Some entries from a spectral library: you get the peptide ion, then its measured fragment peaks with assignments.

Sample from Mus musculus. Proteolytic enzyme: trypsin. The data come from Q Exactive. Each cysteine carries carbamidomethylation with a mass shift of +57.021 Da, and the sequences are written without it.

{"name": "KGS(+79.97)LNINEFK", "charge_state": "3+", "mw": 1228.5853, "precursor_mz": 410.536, "m_z": [186.124,392.170,129.102,120.081,147.113,294.180,537.264,580.251,465.245,405.215,166.086,130.086,155.117,169.133,520.242,368.230,849.056,482.276,393.235,136.062,357.172,193.613], "int": [999,990,789,487,461,441,385,369,367,358,317,302,286,281,267,264,233,215,200,197,187,181], "ann": ["b2","","y1-H2O","imm F","y1","y2","y4","b5","","y3-H2O","","y1-NH3","","","y4-NH3","b4-H3PO4","","b5-H3PO4","","","",""]}
Confidence in the match: very strong

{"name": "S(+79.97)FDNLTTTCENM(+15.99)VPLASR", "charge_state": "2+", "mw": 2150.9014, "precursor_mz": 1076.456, "m_z": [543.324,708.294,559.251,446.166,262.150,333.187,306.119,332.124,348.166,1229.578,642.392,175.119,1330.631,1431.679,542.222,166.061,391.207,625.261,445.216,1394.637,1192.544,586.238,642.284,1294.594,535.227,129.102,643.276,1495.691,226.118,614.229,1395.623,249.097,230.076,279.145,807.362,839.471,903.469,514.226,1128.539,488.225,419.204,1293.587,1538.690,1496.672,330.155,516.254,741.366,228.133,1201.484,498.244,779.364,251.150,227.103,657.223,506.235,828.368,882.376,418.171,763.334,727.275,543.259,136.075,993.428,243.107], "int": [999,225,214,196,182,179,175,155,151,138,128,127,123,121,113,113,103,102,94,91,91,90,87,85,84,83,83,52,52,52,51,49,45,45,44,43,43,40,39,38,37,37,37,37,36,35,34,33,33,32,31,31,31,31,30,30,29,29,29,28,28,28,28,27], "ann": ["y5","","b5-H3PO4","b4-H3PO4","y2","y3","","b3-H3PO4","","","y6","y1","y12-CH4SO","y13-CH4SO","","","","","","y12","y10","","","","","","","y13","","","","","int. DN","","","y8-CH4SO","y8","","y10-CH4SO","","","y11","","","","","","int. NL","","","","","","b5","","","","","","","","","",""]}
Confidence in the match: very strong

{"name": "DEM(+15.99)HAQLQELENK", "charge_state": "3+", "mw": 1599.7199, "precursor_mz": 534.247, "m_z": [728.268,261.155,129.102,152.057,632.324,743.353,226.119,503.280,372.185,240.097,136.061,217.081,147.112,239.095,600.205,243.133,244.129,181.060,337.154,614.309,725.340,529.171,225.042,664.267,371.194,841.344,390.196,197.129,300.063,744.343,873.458,760.383,617.235,245.077,242.150,299.060,225.124,175.119,355.160,407.178,1402.063,209.090,572.212,215.139,221.084,235.722,537.315,354.165,300.614,253.798,367.163,501.176,507.458,244.093,167.081,225.385,252.593,167.055,258.109,300.648,198.120,210.710], "int": [999,985,894,877,719,526,483,461,435,388,380,374,348,341,330,308,307,189,158,156,150,138,132,131,130,130,124,118,106,106,105,105,102,100,99,98,98,96,96,95,92,92,91,90,89,89,87,87,83,83,82,82,82,81,79,79,78,78,78,78,74,70], "ann": ["b6","y2","y1-H2O","","y5","y12++","","y4","y3-H2O","int. QE-H2O","","a2","y1","","b5","int. EL","y2-NH3","","","y5-H2O","","b4","","b6-CH4SO","int. LQE","b7","y3","","","","y7","y6","","b2","int. QL","","int. EL-H2O","","","","","","a5","int. EL-CO","","","","","","","","a4","","int. EN","","","","","int. QE","","",""]}
Confidence in the match: very strong